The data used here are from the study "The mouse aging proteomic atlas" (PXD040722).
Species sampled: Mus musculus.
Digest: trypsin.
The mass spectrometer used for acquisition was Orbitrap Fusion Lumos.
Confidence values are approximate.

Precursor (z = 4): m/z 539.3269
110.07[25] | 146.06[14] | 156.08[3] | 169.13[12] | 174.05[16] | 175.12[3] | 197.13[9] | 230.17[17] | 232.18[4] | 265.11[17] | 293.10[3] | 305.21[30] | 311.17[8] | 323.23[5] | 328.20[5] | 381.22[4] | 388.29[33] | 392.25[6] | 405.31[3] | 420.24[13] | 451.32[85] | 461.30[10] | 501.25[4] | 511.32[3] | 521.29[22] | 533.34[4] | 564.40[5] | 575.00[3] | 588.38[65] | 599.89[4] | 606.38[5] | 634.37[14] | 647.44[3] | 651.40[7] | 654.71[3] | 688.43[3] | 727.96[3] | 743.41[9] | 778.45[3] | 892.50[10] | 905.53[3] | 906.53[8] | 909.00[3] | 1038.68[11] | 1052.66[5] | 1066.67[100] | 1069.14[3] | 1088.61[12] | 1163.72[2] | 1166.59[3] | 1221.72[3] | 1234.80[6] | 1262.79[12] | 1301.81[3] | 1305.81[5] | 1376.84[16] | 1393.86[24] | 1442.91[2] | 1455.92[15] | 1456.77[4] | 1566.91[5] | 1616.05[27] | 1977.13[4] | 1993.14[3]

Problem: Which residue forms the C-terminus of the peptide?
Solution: Lysine (K)

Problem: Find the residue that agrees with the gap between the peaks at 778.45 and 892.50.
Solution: The gap is 114.05, which matches asparagine (N), residue mass 114.04.

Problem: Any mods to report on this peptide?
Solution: Yes, it carries a TMTpro tag on the N-terminus, a TMTpro tag on K4, oxidation to kynurenine on W8 and a TMTpro tag on K10.

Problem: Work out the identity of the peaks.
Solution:
mz,ion
110.07,H immonium
169.13,PV-CO internal
197.13,PV internal
305.21,cleaved tag
311.17,PVN internal
381.22,y3-NH3++
392.25,a1
420.24,b1
451.32,y1
501.25,PVNW(kyn) internal
521.29,b2
588.38,y2
606.38,a3
634.37,b3
647.44,TIK(tmtpro) internal
778.45,y3
892.50,y4
1038.68,a4
1066.67,b4
1088.61,y6
1163.72,b5
1234.80,a6
1262.79,b6
1376.84,b7
1566.91,b8

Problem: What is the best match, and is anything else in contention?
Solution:
1. (tmtpro)-DTIK(tmtpro)PVNW(kyn)HK(tmtpro) - 90%

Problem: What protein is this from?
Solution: Cell cycle control protein 50A (Tmem30a, Q8VEK0), residues 231 to 240.

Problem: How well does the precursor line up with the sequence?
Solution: m/z (calc) = 539.3267; error = +0.3 ppm.

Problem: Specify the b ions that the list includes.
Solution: b1, b2, b3, b4, b5, b6, b7 and b8.